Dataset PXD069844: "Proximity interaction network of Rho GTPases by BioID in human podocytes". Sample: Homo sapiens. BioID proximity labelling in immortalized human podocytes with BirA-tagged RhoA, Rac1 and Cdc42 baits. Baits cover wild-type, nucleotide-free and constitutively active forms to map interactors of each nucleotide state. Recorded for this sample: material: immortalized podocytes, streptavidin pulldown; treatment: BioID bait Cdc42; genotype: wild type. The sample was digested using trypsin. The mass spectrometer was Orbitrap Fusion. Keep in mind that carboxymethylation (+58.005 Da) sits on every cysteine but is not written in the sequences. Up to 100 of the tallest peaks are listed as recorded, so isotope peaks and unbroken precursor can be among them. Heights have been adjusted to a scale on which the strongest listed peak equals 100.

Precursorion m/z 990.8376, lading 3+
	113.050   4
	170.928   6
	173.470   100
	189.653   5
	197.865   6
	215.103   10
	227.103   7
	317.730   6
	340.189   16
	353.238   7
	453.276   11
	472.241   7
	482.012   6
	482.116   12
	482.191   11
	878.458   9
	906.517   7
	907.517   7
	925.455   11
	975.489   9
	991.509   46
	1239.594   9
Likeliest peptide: [Formyl]-TPIIWFHVVPAANKEQYEQLSQSEK, probability 40%; else other, probability 60%
Interpreted peaks:
| m/z | ion |
|---|---|
| 227.103 | b(2) |
| 340.189 | b(3) |
| 453.276 | b(4) |
| 925.455 | y(16)(2+) |
| 1239.594 | y(10) |